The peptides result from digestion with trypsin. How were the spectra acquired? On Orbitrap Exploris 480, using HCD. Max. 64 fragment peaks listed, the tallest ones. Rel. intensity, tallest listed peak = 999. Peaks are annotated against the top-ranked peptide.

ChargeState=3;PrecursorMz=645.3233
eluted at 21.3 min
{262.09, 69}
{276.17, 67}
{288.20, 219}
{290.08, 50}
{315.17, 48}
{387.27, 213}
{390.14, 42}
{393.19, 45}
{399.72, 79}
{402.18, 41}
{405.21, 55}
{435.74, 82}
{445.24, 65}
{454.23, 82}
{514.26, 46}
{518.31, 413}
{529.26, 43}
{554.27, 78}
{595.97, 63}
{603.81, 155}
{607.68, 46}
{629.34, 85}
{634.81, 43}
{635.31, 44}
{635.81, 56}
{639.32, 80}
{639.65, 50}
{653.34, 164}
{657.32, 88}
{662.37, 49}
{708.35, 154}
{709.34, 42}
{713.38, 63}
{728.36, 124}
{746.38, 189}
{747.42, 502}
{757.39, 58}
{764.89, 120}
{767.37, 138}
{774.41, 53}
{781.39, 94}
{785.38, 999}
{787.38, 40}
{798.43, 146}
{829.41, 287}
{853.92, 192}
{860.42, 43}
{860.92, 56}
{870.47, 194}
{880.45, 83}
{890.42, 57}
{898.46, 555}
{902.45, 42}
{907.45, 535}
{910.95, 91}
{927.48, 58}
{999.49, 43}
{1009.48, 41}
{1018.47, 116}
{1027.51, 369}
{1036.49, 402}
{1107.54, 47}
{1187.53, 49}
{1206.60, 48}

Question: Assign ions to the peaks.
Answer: [(785.38, "b7"), (898.46, "b8"), (907.45, "y7"), (747.42, "y6"), (518.31, "y4"), (1036.49, "y8"), (1027.51, "b9"), (288.20, "y2"), (387.27, "y3"), (870.47, "a8"), (603.81, "y10++"), (767.37, "b7-H2O"), (728.36, "b6"), (1018.47, "y8-H2O"), (657.32, "b5"), (880.45, "b8-H2O"), (454.23, "y7++"), (639.32, "y11++"), (262.09, "C(+57.02)T internal"), (757.39, "a7"), (890.42, "y7-NH3"), (290.08, "EC(+57.02) internal"), (639.65, "precursor-NH3+++"), (1187.53, "b10"), (1206.60, "y10"), (514.26, "b9++"), (393.19, "b7++"), (390.14, "C(+57.02)TQ internal")]

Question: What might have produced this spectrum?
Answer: EIREEAGIEC(+57.02)TQMVLR
Confidence in the match: almost certain, 99%

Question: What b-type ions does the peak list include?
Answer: b5, b6, b7, b8, b9 and b10.